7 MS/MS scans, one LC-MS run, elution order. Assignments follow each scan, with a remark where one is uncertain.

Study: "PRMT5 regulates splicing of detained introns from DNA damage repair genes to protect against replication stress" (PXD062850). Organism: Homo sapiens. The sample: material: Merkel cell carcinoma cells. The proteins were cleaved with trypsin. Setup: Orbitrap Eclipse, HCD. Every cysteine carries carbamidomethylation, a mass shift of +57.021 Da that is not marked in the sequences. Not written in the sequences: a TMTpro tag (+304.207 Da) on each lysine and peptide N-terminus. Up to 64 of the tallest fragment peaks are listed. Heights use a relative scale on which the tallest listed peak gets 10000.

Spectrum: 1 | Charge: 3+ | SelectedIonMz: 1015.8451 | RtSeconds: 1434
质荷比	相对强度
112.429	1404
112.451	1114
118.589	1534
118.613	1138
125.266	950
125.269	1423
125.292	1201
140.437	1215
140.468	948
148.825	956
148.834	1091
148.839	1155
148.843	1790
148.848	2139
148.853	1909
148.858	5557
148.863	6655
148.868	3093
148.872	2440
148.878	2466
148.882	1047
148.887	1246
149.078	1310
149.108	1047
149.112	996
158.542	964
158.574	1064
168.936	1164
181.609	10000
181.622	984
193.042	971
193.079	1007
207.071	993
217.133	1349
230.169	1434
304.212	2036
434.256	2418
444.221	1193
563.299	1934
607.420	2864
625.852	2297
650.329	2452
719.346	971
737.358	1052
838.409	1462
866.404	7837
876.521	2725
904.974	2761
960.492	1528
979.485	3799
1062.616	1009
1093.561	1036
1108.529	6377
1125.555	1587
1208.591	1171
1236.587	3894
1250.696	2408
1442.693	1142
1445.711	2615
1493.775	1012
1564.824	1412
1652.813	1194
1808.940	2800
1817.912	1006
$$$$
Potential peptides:
- EESSELEQPFAQDTSSVGPDRK with an M+1 precursor (confidence 99%)
Intensity explained: 44%
Bond coverage: 14 of 21
Order taken from the database: P9-F10, Q12-D13, T14-S15, S16-V17, G18-D20, R21-K22
Peak identities:
  607.420 y2
  304.212 y2 2+
  876.521 y5
  1062.616 y7
  1250.696 y9
  625.852 y9 2+
  1493.775 y11
  1564.824 y12
  1808.940 y14
  904.974 y14 2+
  434.256 b1
  563.299 b2
  650.329 b3
  737.358 b4
  866.404 b5
  979.485 b6
  1108.529 b7
  1236.587 b8
  960.492 y15-NH3 2+
  719.346 b4-H2O
  838.409 a5
  1208.591 a8
  444.221 QPFA internal

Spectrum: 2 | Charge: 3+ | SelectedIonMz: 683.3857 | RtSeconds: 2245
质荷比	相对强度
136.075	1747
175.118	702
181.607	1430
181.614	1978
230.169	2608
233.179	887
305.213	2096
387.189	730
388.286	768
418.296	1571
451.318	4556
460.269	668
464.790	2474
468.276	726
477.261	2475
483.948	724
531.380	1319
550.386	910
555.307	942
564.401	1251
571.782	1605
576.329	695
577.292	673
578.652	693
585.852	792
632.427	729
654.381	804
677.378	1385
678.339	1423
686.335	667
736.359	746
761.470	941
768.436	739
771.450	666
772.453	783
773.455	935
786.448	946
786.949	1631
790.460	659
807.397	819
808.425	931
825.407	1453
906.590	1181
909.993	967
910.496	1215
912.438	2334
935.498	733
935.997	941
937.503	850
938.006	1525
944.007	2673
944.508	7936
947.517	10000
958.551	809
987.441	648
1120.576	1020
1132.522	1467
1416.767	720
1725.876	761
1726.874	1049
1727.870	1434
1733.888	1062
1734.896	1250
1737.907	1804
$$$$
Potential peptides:
- GDVTITNDGATILK, carrying a sodium ion in place of a proton (+21.982 Da) at an undetermined site (confidence 40%)
Peak identities:
  451.318 y1
  564.401 y2
  906.590 y6
  786.448 y12 2+
  477.261 b2
  576.329 b3
  677.378 b4
  790.460 b5
  772.453 b5-H2O
  305.213 intact tag
  786.949 y12 2+ 13C

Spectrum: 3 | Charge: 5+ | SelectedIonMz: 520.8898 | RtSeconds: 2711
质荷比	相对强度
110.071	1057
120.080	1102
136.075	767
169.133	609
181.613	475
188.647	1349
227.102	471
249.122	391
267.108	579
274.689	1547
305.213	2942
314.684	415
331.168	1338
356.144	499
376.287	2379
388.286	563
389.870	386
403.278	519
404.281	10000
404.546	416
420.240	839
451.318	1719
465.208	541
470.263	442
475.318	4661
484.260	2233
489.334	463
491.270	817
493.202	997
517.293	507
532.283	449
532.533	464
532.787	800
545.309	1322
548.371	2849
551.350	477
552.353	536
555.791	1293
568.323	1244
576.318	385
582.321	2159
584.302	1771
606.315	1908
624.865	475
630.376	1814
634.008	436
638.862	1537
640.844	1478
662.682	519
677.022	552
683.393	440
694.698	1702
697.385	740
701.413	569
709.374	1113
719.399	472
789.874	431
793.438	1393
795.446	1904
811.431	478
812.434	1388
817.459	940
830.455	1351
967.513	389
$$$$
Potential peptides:
- VAPEEHPVLLTEAPLNPK, carrying a calcium ion in place of two protons (+37.947 Da) at an undetermined site (confidence 90%)
Peak identities:
  451.318 y1
  548.371 y2
  274.689 y2 2+
  555.791 y7 2+
  606.315 y8 2+
  719.399 y10 2+
  817.459 y12 2+
  634.008 y14 3+
  677.022 y15 3+
  709.374 y16 3+
  404.281 b1
  475.318 b2
  701.413 b4
  830.455 b5
  967.513 b6
  484.260 b6 2+
  532.787 b7 2+
  582.321 b8 2+
  638.862 b9 2+
  376.287 a1
  517.293 p-H2O 5+
  227.102 PE internal
  267.108 EH internal
  356.144 PEE internal
  493.202 PEEH internal
  110.071 Imm-H
  305.213 intact tag

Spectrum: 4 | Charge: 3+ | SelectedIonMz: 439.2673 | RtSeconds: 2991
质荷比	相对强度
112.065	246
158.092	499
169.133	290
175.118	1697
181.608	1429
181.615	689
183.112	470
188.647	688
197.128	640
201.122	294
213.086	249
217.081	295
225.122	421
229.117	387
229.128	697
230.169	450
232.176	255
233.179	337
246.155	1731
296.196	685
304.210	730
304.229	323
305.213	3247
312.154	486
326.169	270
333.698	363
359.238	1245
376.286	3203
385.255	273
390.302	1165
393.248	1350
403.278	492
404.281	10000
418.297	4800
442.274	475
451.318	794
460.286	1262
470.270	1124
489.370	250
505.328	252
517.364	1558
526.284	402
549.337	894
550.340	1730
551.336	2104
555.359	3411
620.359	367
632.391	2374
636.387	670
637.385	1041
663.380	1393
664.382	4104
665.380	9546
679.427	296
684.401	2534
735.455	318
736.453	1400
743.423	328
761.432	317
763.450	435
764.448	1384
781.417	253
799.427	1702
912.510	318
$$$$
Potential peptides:
- VLDELT[-18.0106]LAR (confidence 75%)
Peak identities:
  175.118 y1
  246.155 y2
  359.238 y3
  442.274 y4
  555.359 y5
  684.401 y6
  799.427 y7
  912.510 y8
  404.281 b1
  517.364 b2
  632.391 b3
  761.432 b4
  158.092 y1-NH3
  229.128 y2-NH3
  333.698 y6-H2O 2+
  781.417 y7-H2O
  743.423 b4-H2O
  376.286 a1
  489.370 a2
  326.169 ELT[-18.0106] internal
  305.213 intact tag

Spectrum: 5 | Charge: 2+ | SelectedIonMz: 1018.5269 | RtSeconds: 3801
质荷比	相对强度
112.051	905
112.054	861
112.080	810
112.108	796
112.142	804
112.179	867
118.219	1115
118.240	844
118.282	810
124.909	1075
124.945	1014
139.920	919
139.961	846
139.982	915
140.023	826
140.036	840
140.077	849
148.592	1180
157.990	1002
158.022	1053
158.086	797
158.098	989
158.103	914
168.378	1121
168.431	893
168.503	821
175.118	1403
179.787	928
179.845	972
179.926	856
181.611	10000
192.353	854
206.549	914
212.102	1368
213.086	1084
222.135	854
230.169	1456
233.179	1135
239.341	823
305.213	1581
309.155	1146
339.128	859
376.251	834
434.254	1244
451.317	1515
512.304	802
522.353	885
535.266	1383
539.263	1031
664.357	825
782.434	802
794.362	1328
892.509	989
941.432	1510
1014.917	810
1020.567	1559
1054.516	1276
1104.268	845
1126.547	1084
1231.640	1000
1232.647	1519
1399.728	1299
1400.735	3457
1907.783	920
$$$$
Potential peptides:
- EMDNFLAQMEAK with an M+1 precursor (confidence 90%)
Intensity explained: 13%
Bond coverage: 7 of 11
Protein match: DnaJ homolog subfamily C member 9 (DNAJC9, Q8WXX5)
Residues: 230-241
Protein's organism: Homo sapiens
Order taken from the database: M2-N4, A7-Q8, M9-E10
Peak identities:
  451.317 y1
  522.353 y2
  782.434 y4
  434.254 b1
  794.362 b4
  941.432 b5
  1054.516 b6
  305.213 intact tag

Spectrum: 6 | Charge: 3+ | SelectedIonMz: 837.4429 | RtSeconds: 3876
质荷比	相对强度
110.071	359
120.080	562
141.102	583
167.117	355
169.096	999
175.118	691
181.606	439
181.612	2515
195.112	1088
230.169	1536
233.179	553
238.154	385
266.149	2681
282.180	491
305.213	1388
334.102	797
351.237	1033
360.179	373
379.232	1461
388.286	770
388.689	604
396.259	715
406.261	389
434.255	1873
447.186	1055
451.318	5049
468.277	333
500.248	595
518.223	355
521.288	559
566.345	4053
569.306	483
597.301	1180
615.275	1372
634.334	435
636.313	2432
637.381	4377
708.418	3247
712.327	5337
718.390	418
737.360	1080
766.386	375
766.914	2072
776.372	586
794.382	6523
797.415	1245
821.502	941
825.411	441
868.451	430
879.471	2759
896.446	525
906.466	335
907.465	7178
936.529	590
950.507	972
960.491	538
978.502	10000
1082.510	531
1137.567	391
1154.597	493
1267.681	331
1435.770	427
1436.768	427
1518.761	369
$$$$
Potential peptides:
- ESDTGLAPPALW[+31.9898]DLAADK (confidence 90%)
Error: -5.1 ppm
Intensity explained: 83%
Bond coverage: 16 of 17
Protein match: 26S proteasome regulatory subunit 7 (PSMC2, P35998)
Residues: 67-84
Protein's organism: Homo sapiens
Order taken from the database: P9-A10
Peak identities:
  451.318 y1
  566.345 y2
  637.381 y3
  708.418 y4
  821.502 y5
  936.529 y6
  1154.597 y7
  1267.681 y8
  1435.770 y10
  718.390 y10 2+
  766.914 y11 2+
  434.255 b1
  521.288 b2
  636.313 b3
  737.360 b4
  794.382 b5
  907.465 b6
  978.502 b7
  1137.567 y7-NH3
  776.372 b5-H2O
  960.491 b7-H2O
  406.261 a1
  766.386 a5
  879.471 a6
  950.507 a7
  141.102 AP-CO internal
  167.117 PP-CO internal
  169.096 AP internal
  195.112 PP internal
  266.149 APP internal
  282.180 LAP internal
  334.102 W[+31.9898]D internal
  379.232 LAPP internal
  447.186 LW[+31.9898]D internal
  500.248 PALW[+31.9898] internal
  518.223 ALW[+31.9898]D internal
  597.301 PPALW[+31.9898] internal
  615.275 PALW[+31.9898]D internal
  712.327 PPALW[+31.9898]D internal
  305.213 intact tag
  1436.768 y10 13C

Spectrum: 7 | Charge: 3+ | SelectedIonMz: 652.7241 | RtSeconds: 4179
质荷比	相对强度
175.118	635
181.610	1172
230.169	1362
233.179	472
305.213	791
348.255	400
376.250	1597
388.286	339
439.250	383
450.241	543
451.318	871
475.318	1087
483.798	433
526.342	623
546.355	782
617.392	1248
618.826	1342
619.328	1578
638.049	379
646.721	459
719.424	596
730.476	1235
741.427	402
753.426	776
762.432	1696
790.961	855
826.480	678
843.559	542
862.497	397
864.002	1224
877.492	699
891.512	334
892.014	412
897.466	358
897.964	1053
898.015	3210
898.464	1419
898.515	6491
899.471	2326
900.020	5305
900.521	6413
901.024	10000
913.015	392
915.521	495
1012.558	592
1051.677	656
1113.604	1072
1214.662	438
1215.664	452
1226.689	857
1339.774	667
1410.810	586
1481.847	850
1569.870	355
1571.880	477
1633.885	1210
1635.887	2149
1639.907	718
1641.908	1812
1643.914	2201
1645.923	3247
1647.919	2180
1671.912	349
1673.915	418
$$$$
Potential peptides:
- AVAALLTIPEAEK + a sodium ion in place of a proton (+21.982 Da) (site open) (confidence 90%)
Protein match: Cullin-associated NEDD8-dissociated protein 1 (CAND1, Q86VP6)
Residues: 1179-1191
Protein's organism: Homo sapiens
Peak identities:
  451.318 y1
  899.471 y5
  450.241 y5 2+
  1012.558 y6
  1113.604 y7
  1226.689 y8
  1339.774 y9
  1410.810 y10
  1481.847 y11
  741.427 y11 2+
  790.961 y12 2+
  376.250 b1
  475.318 b2
  546.355 b3
  617.392 b4
  730.476 b5
  843.559 b6
  348.255 a1
  646.721 p-H2O 3+
  305.213 intact tag